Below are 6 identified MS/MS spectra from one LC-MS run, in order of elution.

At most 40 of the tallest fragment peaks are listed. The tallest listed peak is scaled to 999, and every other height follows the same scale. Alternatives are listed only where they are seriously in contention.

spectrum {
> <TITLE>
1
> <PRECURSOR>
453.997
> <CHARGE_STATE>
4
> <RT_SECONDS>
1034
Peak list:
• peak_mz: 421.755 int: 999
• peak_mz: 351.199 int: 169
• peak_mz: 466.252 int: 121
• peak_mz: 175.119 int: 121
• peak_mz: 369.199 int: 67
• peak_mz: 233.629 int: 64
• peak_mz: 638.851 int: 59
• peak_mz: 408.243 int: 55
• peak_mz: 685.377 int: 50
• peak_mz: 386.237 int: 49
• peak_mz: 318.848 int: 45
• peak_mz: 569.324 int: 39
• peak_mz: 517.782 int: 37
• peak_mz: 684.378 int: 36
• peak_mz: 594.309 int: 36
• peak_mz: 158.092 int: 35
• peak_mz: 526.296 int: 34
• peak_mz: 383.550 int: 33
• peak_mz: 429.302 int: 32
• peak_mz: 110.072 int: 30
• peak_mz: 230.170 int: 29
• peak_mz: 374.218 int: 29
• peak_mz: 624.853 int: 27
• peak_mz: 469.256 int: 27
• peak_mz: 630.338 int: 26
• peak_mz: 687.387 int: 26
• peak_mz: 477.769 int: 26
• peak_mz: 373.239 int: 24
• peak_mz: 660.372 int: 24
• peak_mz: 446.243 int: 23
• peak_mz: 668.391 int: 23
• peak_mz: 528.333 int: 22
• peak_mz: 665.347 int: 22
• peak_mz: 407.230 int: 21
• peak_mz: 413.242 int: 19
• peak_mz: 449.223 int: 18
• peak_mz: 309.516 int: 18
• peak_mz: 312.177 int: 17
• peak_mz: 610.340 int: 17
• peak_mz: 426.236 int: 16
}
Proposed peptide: [+42.0106]-IPPSGAFFGTASPIPRR, 85%
Modified residues: acetylation on the N-terminus | Molecular formula: C84H129N23O22 | Bonds covered: 4 of 16 | Stretches of unproven order: I1-G5, G9-R16
Explained peaks:
y1-NH3+ 158.092
y1+ 175.119
y9+++ 318.848
y9-NH3++ 469.256
y9++ 477.769
y11++ 624.853
y12++ 660.372

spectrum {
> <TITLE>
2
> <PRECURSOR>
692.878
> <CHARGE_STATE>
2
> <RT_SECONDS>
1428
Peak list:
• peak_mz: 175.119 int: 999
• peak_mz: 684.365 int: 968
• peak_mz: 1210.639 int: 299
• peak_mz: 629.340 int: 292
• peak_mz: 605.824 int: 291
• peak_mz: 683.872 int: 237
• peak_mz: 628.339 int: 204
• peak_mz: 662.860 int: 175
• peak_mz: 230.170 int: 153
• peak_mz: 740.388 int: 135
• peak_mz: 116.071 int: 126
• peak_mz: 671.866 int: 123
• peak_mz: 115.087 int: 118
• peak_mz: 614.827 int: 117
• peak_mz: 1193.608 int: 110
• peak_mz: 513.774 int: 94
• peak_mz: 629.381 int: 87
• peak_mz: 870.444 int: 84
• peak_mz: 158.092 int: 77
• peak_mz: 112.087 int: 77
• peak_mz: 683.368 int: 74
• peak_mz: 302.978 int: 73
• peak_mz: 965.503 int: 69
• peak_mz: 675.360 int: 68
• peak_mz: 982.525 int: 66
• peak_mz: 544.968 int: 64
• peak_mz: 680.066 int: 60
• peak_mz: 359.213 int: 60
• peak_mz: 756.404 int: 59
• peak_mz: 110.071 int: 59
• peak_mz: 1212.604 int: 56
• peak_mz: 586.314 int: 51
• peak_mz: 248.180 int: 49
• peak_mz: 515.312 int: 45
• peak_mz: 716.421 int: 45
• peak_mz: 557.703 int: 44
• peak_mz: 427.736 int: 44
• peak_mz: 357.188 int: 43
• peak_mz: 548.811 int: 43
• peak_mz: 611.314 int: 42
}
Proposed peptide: [+229.1629]-ERNAGPQIDR, 99%
Modified residues: a TMT 6/10/11-plex tag on the N-terminus | Molecular formula: C54[13C]4H98N19[15N]O19 | Bonds covered: 7 of 9 | Stretches of unproven order: A4-G5, I8-D9
Explained peaks:
imm R-NH3 112.087
y1-NH3+ 158.092
y1+ 175.119
intact tag 230.170
b1+ 359.213
b6++ 427.736
y9++ 513.774
b2+ 515.312
b9++ 605.824
y5-NH3+ 611.314
y5+ 628.339
b4-NH3+ 683.368
prec-H2O++ 683.872
prec-NH3++ 684.365
b5-NH3+ 740.388
y7+ 756.404
y8+ 870.444
b7-NH3+ 965.503
b7+ 982.525
b9-NH3+ 1193.608
b9+ 1210.639

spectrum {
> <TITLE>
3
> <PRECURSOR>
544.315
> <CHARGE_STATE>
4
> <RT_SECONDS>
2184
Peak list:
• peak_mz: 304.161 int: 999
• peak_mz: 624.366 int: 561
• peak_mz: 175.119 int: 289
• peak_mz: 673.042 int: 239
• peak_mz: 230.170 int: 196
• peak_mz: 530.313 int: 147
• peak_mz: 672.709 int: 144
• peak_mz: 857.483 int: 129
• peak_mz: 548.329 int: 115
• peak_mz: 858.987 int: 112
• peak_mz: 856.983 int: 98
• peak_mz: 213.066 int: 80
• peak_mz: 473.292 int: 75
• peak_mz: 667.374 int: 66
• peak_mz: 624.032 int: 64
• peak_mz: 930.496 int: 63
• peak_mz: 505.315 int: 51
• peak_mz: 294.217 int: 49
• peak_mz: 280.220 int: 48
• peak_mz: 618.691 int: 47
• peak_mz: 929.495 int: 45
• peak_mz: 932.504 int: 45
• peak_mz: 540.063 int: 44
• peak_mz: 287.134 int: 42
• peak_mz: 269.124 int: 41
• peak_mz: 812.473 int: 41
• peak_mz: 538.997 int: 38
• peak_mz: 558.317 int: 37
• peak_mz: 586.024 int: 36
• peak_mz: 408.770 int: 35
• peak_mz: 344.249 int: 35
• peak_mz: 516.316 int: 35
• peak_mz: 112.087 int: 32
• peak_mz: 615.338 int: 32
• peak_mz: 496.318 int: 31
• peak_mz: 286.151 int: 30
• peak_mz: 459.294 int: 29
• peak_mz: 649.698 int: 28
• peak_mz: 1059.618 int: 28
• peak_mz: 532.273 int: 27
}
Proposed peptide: [+229.1629]-K[+229.1629]QTENPK[+229.1629]ELDER, 99%
Modified residues: a TMT 6/10/11-plex tag on the N-terminus, a TMT 6/10/11-plex tag on K1 and a TMT 6/10/11-plex tag on K7 | Molecular formula: C85[13C]12H163N22[15N]3O30 | Bonds covered: 9 of 11 | Stretches of unproven order: Q2-T3, P6-K7
Explained peaks:
imm R-NH3 112.087
y1+ 175.119
intact tag 230.170
y2-H2O+ 286.151
y2-NH3+ 287.134
b1++ 294.217
y2+ 304.161
b3++ 408.770
b4++ 473.292
b7+++ 505.315
b5++ 530.313
y4+ 532.273
prec-NH3++++ 540.063
b8+++ 548.329
y7++ 558.317
b9+++ 586.024
y8++ 615.338
b10+++ 624.366
b11+++ 667.374
int. PK[+229.1629]ELD 812.473
b5+ 1059.618

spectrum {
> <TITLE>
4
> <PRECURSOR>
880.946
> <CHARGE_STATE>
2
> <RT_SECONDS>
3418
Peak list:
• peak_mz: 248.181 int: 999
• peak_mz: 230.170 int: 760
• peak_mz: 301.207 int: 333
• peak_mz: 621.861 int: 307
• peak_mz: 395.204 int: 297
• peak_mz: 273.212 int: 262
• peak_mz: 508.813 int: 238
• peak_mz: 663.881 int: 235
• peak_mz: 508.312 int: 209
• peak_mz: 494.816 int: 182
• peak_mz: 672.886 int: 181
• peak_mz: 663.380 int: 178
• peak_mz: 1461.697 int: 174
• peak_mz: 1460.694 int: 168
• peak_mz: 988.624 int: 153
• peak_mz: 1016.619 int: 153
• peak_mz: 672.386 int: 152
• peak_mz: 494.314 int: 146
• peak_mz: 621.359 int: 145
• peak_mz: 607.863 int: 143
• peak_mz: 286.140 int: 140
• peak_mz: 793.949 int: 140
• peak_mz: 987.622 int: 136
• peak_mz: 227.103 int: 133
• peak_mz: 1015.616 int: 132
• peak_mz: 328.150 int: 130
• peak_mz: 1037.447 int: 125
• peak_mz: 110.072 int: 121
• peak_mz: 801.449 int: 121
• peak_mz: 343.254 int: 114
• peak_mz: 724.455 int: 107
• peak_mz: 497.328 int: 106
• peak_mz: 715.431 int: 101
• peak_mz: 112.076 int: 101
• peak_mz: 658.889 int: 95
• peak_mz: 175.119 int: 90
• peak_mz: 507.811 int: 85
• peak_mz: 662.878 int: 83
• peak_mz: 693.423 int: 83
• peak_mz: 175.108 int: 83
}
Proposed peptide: [+229.1629]-APVLNPNQGMDYGR, 90%
Modified residues: a TMT 6/10/11-plex tag on the N-terminus | Molecular formula: C73[13C]4H122N21[15N]O23S | Bonds covered: 5 of 13 | Stretches of unproven order: P2-V3, L4-N5, P6-D11, Y12-G13
Explained peaks:
y1+ 175.119
intact tag 230.170
a1+ 273.212
b1+ 301.207
y3+ 395.204
b3+ 497.328
b5+ 724.455
y9+ 1037.447
y13+ 1460.694
y13+ isotope 1461.697

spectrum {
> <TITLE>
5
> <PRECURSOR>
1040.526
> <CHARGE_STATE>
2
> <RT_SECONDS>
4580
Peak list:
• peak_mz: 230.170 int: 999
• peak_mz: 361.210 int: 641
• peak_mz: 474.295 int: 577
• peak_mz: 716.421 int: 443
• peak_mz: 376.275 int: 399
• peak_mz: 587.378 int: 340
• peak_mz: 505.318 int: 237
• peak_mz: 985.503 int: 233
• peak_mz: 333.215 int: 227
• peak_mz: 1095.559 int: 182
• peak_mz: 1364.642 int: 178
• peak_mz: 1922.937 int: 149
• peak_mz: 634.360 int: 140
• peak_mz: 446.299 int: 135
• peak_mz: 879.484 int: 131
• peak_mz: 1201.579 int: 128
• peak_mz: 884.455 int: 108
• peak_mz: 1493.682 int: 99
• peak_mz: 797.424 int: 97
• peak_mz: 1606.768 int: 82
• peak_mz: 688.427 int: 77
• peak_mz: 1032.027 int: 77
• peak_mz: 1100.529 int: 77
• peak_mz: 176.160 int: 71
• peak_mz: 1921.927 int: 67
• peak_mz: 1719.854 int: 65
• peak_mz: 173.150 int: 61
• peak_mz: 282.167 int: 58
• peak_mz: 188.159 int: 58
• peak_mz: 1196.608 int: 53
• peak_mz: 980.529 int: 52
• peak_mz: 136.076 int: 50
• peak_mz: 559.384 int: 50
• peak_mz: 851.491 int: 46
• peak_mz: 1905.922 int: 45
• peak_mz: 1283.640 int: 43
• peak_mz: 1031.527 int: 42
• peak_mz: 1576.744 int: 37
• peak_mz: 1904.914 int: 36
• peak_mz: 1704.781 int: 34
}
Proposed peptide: [+229.1629]-MLLEYTDTSYEEK[+229.1629], 99%
Modified residues: a TMT 6/10/11-plex tag on the N-terminus and a TMT 6/10/11-plex tag on K13 | Molecular formula: C87[13C]8H148N16[15N]2O31S | Bonds covered: 12 of 12 | Stretches of unproven order: none
Explained peaks:
imm Y 136.076
intact tag 230.170
a1+ 333.215
b1+ 361.210
y1+ 376.275
a2+ 446.299
b2+ 474.295
y2+ 505.318
a3+ 559.384
b3+ 587.378
y3+ 634.360
a4+ 688.427
b4+ 716.421
y4+ 797.424
a5+ 851.491
b5+ 879.484
y5+ 884.455
b6+ 980.529
y6+ 985.503
prec-H2O++ 1031.527
prec-NH3++ 1032.027
b7+ 1095.559
y7+ 1100.529
b8+ 1196.608
y8+ 1201.579
b9+ 1283.640
y9+ 1364.642
y10+ 1493.682
y11+ 1606.768
b12+ 1704.781
y12+ 1719.854

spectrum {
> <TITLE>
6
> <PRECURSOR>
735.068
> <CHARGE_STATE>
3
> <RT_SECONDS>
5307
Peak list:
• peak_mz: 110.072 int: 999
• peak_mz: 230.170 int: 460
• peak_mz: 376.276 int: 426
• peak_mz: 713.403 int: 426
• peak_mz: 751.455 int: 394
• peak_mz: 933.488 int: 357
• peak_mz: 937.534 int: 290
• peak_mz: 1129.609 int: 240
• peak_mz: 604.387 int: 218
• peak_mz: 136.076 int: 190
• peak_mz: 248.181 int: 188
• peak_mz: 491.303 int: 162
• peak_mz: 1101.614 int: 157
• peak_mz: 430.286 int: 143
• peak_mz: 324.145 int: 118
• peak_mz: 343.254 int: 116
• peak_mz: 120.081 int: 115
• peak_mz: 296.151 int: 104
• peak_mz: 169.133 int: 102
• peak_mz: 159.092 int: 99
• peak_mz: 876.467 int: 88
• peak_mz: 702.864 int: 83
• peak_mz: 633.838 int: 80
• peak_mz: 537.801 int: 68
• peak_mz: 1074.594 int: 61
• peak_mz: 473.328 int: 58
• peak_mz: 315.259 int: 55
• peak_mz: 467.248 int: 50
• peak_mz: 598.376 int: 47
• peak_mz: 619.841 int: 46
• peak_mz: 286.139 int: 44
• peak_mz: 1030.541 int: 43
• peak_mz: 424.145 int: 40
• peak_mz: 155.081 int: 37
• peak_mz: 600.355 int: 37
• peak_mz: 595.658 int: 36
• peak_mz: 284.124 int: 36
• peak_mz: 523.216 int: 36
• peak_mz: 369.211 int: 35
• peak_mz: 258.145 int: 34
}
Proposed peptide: [+229.1629]-ISPADYGPVHWFLDK[+229.1629], 99%
Modified residues: a TMT 6/10/11-plex tag on the N-terminus and a TMT 6/10/11-plex tag on K15 | Molecular formula: C100[13C]8H157N21[15N]2O26 | Bonds covered: 13 of 14 | Stretches of unproven order: P3-A4
Explained peaks:
imm H 110.072
imm F 120.081
imm Y 136.076
int. GP 155.081
imm W 159.092
intact tag 230.170
int. PAD 284.124
int. HW-CO 296.151
a1+ 315.259
int. HW 324.145
b1+ 343.254
y1+ 376.276
b2+ 430.286
y2+ 491.303
y6++ 537.801
b4+ 598.376
y3+ 604.387
b10++ 633.838
b5+ 713.403
y4+ 751.455
b6+ 876.467
b7+ 933.488
y5+ 937.534
b8+ 1030.541
y6+ 1074.594
a9+ 1101.614
b9+ 1129.609

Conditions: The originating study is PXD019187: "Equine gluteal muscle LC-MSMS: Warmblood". The biological source of the sample is Equus caballus. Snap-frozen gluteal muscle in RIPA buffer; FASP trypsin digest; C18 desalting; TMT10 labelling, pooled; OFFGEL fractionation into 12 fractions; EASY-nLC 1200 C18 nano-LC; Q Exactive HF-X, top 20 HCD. Sample details: strain: Warmblood; material: gluteus medius muscle; mixed groups: myofibrillar myopathy and control horses in one TMT10 set; extract: RIPA buffer protein extract, tryptic peptides. Cleaved with trypsin.